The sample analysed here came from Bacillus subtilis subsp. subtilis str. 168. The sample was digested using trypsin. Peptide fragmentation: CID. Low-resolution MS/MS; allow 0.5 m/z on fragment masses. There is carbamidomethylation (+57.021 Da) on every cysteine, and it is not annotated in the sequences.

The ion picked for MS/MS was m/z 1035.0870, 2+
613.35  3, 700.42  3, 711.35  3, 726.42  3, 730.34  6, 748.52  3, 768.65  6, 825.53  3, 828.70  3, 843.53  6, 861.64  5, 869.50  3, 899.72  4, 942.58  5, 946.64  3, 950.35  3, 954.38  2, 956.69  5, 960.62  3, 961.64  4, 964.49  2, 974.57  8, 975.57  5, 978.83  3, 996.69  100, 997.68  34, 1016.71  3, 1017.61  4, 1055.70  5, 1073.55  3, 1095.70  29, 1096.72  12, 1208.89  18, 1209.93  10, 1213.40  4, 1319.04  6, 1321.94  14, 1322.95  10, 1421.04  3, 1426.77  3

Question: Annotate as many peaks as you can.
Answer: y5+ 613.35, y6+ 700.42, y7+ 828.70, y9+ 996.69, y10+ 1095.70, y11+ 1208.89, y12+ 1321.94, y13+ 1421.04, y14++ 768.65, y17++ 950.35, b7+ 748.52, b8+ 861.64, b9+ 974.57, b10+ 1073.55, y9-H2O+ 978.83, b7-H2O+ 730.34, b8-H2O+ 843.53, b9-H2O+ 956.69, b10-H2O+ 1055.70, a9+ 946.64, b9+ 13C 975.57, y9+ 13C 997.68, y10+ 13C 1096.72, y11+ 13C 1209.93, y12+ 13C 1322.95

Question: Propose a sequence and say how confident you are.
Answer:
  GLTFDDVLLVPAKSEVLPR, very high, 99%

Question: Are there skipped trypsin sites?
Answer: Number missed: 1, directly after K13.

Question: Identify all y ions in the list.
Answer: y5, y6, y7, y9, y10, y11, y12, y13, y14 and y17.

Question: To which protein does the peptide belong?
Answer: Inosine-5'-monophosphate dehydrogenase (guaB, P21879), residues 10 to 28.

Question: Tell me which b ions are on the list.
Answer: b7, b8, b9 and b10.